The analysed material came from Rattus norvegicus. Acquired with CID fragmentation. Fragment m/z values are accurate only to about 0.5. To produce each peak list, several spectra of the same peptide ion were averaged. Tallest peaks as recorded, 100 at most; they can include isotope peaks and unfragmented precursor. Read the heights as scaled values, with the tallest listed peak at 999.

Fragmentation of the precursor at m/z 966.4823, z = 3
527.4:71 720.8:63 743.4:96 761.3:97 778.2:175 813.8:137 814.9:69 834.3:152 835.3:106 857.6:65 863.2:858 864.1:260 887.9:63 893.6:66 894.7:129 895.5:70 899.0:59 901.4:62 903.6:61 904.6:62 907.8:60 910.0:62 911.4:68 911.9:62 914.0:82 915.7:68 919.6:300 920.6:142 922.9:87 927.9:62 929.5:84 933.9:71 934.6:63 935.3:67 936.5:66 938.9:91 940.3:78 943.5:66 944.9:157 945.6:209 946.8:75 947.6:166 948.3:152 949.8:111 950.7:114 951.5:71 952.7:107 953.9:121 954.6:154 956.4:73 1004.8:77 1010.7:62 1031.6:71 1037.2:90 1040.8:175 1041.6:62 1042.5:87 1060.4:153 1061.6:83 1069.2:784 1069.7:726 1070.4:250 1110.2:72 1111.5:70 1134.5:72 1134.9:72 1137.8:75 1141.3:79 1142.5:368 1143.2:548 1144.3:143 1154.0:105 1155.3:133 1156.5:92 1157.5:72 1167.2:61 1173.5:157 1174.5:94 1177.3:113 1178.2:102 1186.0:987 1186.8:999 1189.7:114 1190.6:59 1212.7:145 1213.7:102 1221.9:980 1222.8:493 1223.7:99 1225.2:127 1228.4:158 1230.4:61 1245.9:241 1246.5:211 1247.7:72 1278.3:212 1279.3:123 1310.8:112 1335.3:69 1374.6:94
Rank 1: LGGDLASFGELLGLNHFM(ox)DTVQLFMR (prob. 0.98)
Calculated monoisotopic mass: 2896.4252 Da | Matched intensity: 35% | Bonds covered: 10 of 25 | Source protein: Arylacetamide deacetylase (Aadac, Q9QZH8) | Protein's organism: Rattus norvegicus
Annotated peaks: 761.3 = b8; 834.3 = y13^2+; 863.2 = y14^2+; 919.6 = y15^2+; 944.9 = b18^2+; 1040.8 = y17^2+; 1042.5 = b11-H2O; 1060.4 = b11; 1061.6 = b11 M+1; 1069.2 = y18^2+; 1142.5 = y19^2+; 1173.5 = b12; 1174.5 = b12 M+1; 1186.0 = y20^2+; 1221.9 = y21^2+; 1278.3 = y22^2+